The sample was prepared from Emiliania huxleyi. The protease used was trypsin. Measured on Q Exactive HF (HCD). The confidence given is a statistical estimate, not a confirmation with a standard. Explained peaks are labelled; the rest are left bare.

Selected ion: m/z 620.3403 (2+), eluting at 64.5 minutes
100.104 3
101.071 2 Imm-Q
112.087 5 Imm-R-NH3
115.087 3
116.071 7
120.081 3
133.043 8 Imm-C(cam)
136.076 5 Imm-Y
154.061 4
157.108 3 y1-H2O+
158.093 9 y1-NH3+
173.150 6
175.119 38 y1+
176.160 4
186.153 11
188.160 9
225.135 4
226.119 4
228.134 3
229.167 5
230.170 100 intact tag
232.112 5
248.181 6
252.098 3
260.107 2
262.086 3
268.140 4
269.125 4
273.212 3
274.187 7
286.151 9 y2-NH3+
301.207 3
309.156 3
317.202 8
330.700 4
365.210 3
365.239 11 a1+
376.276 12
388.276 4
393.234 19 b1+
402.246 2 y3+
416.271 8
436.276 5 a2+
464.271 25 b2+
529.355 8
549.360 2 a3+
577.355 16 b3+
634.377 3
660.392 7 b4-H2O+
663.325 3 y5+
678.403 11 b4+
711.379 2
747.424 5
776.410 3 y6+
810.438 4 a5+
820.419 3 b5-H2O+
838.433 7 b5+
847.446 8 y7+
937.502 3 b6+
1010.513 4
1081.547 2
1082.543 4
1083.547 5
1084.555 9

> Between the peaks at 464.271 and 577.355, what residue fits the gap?
Difference 113.084, in line with leucine or isoleucine (L/I) (residue mass 113.084).

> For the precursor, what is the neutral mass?
That works out to 1238.666 Da: (m/z − 1.00728) × 2.

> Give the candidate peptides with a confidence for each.
(+229.16)-YALTC(+57.02)VQR, almost certain

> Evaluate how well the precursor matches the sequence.
The calculated value is m/z 620.3395, and the resulting error is +1.3 ppm.

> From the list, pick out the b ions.
b1, b2, b3, b4, b5 and b6.

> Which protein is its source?
Uncharacterized protein (EMIHUDRAFT_95543, R1CJA6), residues 141 to 148.